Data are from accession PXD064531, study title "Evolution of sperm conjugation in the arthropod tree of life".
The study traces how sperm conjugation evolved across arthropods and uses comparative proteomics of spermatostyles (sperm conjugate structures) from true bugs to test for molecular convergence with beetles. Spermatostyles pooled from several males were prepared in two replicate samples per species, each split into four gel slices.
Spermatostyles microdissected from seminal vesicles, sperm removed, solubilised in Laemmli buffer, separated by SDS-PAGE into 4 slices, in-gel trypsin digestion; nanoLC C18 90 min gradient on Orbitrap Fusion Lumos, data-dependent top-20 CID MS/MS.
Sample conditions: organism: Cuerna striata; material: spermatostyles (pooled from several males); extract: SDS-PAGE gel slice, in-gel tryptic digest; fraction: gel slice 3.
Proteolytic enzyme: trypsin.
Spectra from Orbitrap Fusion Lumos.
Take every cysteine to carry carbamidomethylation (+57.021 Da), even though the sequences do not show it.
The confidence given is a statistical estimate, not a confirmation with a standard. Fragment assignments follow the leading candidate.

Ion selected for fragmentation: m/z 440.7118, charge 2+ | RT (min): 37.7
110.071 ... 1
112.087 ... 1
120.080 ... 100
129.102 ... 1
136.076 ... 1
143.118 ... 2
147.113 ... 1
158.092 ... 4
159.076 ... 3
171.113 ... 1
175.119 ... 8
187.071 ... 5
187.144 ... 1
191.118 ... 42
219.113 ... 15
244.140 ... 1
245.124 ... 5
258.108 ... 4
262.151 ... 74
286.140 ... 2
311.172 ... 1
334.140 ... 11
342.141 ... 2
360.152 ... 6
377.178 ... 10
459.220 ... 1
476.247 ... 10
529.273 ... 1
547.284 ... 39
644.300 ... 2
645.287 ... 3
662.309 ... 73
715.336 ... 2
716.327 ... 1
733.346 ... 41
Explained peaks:
| m/z | ion |
|---|---|
| 175.119 | y_1 |
| 262.151 | y_2 |
| 377.178 | y_3 |
| 476.247 | y_4 |
| 547.284 | y_5 |
| 662.309 | y_6 |
| 733.346 | y_7 |
| 219.113 | b_2 |
| 334.140 | b_3 |
| 158.092 | y_1-NH3 |
| 244.140 | y_2-H2O |
| 245.124 | y_2-NH3 |
| 360.152 | y_3-NH3 |
| 459.220 | y_4-NH3 |
| 529.273 | y_5-H2O |
| 644.300 | y_6-H2O |
| 645.287 | y_6-NH3 |
| 715.336 | y_7-H2O |
| 716.327 | y_7-NH3 |
| 191.118 | a_2 |
| 143.118 | int AV-CO |
| 159.076 | int AD-CO |
| 171.113 | int AV |
| 187.071 | int AD |
| 258.108 | int ADA |
| 286.140 | int DAV |
| 112.087 | immonium R-NH3 |
| 120.080 | immonium F |
Best hit: FADAVDSR (prob. 0.99)
PTMs: none
Molecular formula: C37H57N11O14
Calculated monoisotopic mass: 879.4086 Da
Precursor error: +0.5 ppm
Matched intensity: 98%
Measured neutral mass: 879.409 Da
Residues whose order the peaks leave open: none